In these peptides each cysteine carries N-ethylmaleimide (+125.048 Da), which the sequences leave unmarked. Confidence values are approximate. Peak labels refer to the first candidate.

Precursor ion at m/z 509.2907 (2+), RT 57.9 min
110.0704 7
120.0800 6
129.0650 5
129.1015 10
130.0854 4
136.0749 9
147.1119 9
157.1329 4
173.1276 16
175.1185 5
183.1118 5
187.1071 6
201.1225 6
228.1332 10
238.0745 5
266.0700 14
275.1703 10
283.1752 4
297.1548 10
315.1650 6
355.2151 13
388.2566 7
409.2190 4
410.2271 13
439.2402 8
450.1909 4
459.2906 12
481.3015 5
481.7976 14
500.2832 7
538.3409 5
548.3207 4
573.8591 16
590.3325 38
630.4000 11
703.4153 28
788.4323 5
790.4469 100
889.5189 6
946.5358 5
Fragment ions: 147.1119 [y1 +K] | 275.1703 [y3 +GA] | 388.2566 [y4 +L] | 459.2906 [y5 +A] | 590.3325 [y6 +M] | 703.4153 [y7 +I] | 790.4469 [y8 +S] | 889.5189 [y9 +V] | 946.5358 [y10 +G] | 129.0650 [b2 +AG] | 228.1332 [b3 +V] | 315.1650 [b4 +S] | 129.1015 [y1-H2O] | 130.0854 [y1-NH3] | 201.1225 [y2-NH3] | 297.1548 [b4-H2O] | 500.2832 [prec-H2O++] | 187.1071 [internal VS]
Putative peptide: AGVSIMALGAK, 0.99
Modifications: none
Elemental formula: C44H80N12O13S
Calculated monoisotopic mass: 1016.5689 Da
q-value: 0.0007
Stretches of unproven order: G9-A10

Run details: The study's record names Yarrowia lipolytica and Rhodotorula toruloides. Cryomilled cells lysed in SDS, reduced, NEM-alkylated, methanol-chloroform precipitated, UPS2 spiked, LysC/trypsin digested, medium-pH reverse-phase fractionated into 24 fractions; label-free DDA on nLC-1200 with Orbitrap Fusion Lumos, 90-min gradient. Sample conditions: strain: IFO0880; material: cells; method: label-free data-dependent acquisition, Orbitrap Fusion Lumos. Proteins were cut into peptides with trypsin. Fragmentation: HCD.